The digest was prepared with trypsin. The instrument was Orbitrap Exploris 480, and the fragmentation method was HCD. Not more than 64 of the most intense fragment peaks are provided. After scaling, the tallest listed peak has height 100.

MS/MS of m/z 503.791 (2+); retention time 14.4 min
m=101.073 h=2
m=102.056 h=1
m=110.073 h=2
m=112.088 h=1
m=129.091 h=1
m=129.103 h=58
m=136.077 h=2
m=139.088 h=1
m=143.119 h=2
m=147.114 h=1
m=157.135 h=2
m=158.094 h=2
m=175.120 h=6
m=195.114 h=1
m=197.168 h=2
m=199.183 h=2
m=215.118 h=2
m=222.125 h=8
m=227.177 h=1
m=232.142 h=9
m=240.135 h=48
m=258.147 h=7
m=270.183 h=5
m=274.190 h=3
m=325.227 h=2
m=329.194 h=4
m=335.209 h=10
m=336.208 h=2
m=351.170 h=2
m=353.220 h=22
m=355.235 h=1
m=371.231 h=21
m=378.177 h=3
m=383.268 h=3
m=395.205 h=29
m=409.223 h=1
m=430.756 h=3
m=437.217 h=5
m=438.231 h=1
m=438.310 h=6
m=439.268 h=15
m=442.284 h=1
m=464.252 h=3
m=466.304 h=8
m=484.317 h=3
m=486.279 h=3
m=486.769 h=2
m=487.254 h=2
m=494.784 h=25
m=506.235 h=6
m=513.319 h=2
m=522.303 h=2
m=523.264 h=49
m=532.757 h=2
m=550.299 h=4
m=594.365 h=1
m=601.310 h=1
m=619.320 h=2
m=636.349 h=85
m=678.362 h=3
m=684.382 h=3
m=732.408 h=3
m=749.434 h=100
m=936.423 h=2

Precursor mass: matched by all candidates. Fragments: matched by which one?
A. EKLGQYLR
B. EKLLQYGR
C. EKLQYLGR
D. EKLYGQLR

The answer is EKLLQYGR, option B. The b and y ions that match come to 6 for A, 10 for B, 7 for C and 6 for D.

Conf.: 99%
Marked peaks: immonium Q = 101.073, a1 = 102.056, immonium R-NH3 = 112.088, immonium Y = 136.077, y1-NH3 = 158.094, y1 = 175.120, int LL-CO = 199.183, y2-NH3 = 215.118, int LL = 227.177, y2 = 232.142, b2-H2O = 240.135, b2 = 258.147, b3-H2O = 353.220, int LLQ = 355.235, b3 = 371.231, y3-NH3 = 378.177, y3 = 395.205, y7-NH3^2 = 430.756, y7^2 = 439.268, b4-H2O = 466.304, b4 = 484.317, prec-H2O^2 = 494.784, y4-NH3 = 506.235, y4 = 523.264, b5-H2O = 594.365, y5-NH3 = 619.320, y5 = 636.349, y6-NH3 = 732.408, y6 = 749.434